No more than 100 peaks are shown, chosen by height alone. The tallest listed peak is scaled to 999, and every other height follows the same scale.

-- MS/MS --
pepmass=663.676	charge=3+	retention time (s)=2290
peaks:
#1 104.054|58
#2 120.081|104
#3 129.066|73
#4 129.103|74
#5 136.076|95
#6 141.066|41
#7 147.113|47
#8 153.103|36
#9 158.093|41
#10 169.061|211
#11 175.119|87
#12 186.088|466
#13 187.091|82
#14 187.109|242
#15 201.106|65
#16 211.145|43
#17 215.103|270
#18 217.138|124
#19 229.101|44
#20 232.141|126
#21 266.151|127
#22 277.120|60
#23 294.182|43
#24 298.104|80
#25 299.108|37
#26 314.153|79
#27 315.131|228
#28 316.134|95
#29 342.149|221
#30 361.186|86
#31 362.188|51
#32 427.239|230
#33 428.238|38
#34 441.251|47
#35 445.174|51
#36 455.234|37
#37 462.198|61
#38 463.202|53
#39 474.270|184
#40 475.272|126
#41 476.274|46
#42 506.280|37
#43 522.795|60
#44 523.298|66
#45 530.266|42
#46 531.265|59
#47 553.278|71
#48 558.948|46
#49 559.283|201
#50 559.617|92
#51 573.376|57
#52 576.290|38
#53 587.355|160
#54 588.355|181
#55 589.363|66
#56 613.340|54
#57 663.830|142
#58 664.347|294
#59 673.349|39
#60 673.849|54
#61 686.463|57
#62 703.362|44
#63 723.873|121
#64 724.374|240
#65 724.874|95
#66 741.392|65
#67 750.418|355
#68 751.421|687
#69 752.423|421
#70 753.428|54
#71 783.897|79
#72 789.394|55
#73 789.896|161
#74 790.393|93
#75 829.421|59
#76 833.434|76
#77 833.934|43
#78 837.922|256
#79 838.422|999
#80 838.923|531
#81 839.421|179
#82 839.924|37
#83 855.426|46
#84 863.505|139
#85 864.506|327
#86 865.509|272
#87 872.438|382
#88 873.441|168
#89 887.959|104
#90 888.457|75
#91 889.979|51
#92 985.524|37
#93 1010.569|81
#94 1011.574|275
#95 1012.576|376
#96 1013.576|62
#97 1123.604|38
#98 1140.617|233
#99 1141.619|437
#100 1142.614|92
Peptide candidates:
1. DVVPMTWDATLEEAVRR at M+1 | good, 90%
Mods: none | Molecular formula: C86H138N24O28S | Explained intensity: 29% | Precursor neutral mass: 1988.006 Da (M+1 peak)
Interpreted peaks:
- M immonium, 104.054
- y1-NH3+, 158.093
- y1+, 175.119
- a2+, 187.109
- b2+, 215.103
- y9++, 522.795
- y9++ isotope, 523.298
- y14+++, 558.948
- y14+++ isotope, 559.283
- y14+++ 2nd isotope, 559.617
- y5-NH3+, 613.340
- y11++, 673.349
- y11++ isotope, 673.849
- y12++, 723.873
- y12++ isotope, 724.374
- y12++ 2nd isotope, 724.874
- y13++, 789.394
- y13++ isotope, 789.896
- y13++ 2nd isotope, 790.393
- y14++, 837.922
- y14++ isotope, 838.422
- y14++ 2nd isotope, 838.923
- y14++ 3rd isotope, 839.421
Apparently also in the isolation window: GQEFIYILEGR/2 at m/z 662.85, with b2+ 186.088, y2+ 232.141, b3+ 315.131, y3+ 361.186, b4+ 462.198, y4+ 474.270, y5+ 587.355, y6+ 750.418, y7+ 863.505, y8+ 1010.569

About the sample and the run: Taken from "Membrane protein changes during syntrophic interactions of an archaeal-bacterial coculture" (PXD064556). Species listed for the study: Nitratidesulfovibrio vulgaris str. Hildenborough and Methanococcus maripaludis S2. Conditions of this sample: material: whole cells; medium: CCMA medium, anaerobic, 37 °C; time: stationary phase. The digestion used trypsin. Instrument used: Orbitrap Exploris 480. Fragmentation used: HCD.